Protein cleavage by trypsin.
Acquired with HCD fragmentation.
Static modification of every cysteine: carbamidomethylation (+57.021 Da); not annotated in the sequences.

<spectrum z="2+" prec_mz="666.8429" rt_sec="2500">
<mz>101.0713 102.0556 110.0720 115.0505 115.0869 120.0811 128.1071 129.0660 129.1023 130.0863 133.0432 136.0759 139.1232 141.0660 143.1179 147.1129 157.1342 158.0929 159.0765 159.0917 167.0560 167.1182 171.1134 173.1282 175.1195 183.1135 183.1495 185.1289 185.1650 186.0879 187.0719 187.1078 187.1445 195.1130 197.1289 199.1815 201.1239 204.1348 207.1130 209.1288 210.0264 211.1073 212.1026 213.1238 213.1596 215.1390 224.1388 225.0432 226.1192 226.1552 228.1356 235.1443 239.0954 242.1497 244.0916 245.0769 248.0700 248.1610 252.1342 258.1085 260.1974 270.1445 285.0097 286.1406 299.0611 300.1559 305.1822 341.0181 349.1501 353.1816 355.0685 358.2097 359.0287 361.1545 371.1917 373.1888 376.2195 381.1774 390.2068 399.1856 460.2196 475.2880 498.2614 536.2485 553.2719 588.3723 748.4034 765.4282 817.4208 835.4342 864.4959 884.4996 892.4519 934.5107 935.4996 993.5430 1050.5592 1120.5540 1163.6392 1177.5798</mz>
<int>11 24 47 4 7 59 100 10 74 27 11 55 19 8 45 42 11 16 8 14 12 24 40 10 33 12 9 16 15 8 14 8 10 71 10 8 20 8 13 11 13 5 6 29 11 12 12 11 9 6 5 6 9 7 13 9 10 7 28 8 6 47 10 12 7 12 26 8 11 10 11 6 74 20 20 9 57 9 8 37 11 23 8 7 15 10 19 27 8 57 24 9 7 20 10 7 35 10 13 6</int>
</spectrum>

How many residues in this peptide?
13 residues long.

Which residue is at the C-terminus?
Residue: lysine (K).

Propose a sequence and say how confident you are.
(+42.01)-LGGEVSCLVAGTK (almost certain)

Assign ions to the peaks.
102.0556 -> immonium E; 128.1071 -> a1; 129.1023 -> y1-H2O; 130.0863 -> y1-NH3; 133.0432 -> immonium C(cam); 147.1129 -> y1; 185.1289 -> a2; 195.1130 -> b2-H2O; 213.1238 -> b2; 228.1356 -> internal-VAG; 242.1497 -> a3; 244.0916 -> internal-GGE; 248.1610 -> y2; 252.1342 -> b3-H2O; 270.1445 -> b3; 286.1406 -> internal-GEV; 305.1822 -> y3; 358.2097 -> y4-H2O; 361.1545 -> internal-SCL; 371.1917 -> a4; 373.1888 -> internal-CLV; 376.2195 -> y4; 381.1774 -> b4-H2O; 399.1856 -> b4; 460.2196 -> internal-VSCL; 475.2880 -> y5; 498.2614 -> b5; 588.3723 -> y6; 748.4034 -> y7; 817.4208 -> y8-H2O; 835.4342 -> y8; 934.5107 -> y9; 1177.5798 -> y12

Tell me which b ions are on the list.
b2, b3, b4 and b5.

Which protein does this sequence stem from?
Electron transfer flavoprotein subunit alpha, mitochondrial (ETFA, P13804), residues 47 to 59.

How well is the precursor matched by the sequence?
Theoretical m/z 666.8450; mass error -3.2 ppm.